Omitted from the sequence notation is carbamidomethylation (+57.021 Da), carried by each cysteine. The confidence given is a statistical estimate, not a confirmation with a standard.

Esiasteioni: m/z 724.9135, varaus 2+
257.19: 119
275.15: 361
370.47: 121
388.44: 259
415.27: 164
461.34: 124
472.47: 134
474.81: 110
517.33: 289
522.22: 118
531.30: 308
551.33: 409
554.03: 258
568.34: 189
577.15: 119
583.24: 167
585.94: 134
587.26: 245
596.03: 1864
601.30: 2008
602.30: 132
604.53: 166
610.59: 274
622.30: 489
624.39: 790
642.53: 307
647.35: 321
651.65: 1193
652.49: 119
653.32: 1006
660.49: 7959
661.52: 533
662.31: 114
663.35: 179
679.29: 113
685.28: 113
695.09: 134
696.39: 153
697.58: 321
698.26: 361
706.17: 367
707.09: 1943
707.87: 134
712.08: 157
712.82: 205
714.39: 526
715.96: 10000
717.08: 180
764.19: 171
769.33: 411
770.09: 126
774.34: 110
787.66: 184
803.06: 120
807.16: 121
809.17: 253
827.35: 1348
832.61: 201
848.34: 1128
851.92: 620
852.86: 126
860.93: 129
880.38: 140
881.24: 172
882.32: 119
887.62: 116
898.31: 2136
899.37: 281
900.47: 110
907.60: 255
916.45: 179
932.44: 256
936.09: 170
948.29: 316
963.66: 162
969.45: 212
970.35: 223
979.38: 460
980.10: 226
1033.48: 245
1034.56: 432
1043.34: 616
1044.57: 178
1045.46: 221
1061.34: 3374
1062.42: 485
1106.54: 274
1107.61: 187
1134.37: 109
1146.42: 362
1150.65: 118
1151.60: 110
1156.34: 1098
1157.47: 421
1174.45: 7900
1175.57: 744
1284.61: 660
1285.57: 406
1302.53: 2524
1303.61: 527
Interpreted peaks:
y2 +KK 275.15
y4 +YL 551.33
y5 +A 622.30
y7 +LI 848.34
y9 +AD 1034.56
y10²⁺ +R 596.03
y11²⁺ +E 660.49
b5 601.30
b7 +LI 827.35
b8 +A 898.31
b9 +Y 1061.34
b10 +L 1174.45
b11 +K 1302.53
b9-H2O 1043.34
b10-H2O 1156.34
b11-H2O 1284.61
a9 1033.48
precursor-H2O²⁺ 715.96
b5 M+1 602.30
b8 M+1 899.37
b9 M+1 1062.42
b10 M+1 1175.57
b11 M+1 1303.61
Peptide call: EERADLIAYLKK, probability 99%
Mods: none
Monoisotopic mass: 1447.8035 Da
Mass error: +6.2 ppm
Residues the ladder does not order: A4-D5

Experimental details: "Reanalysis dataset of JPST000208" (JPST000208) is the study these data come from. Sample origin: Homo sapiens. Sample conditions: material: cultured cells; health: colorectal cancer; mixed cell lines: SW480 (non-metastatic) and SW620 (metastatic). Digested with trypsin. Spectra were acquired on LTQ Orbitrap Velos. Expect fragment mass errors of up to 0.5 m/z.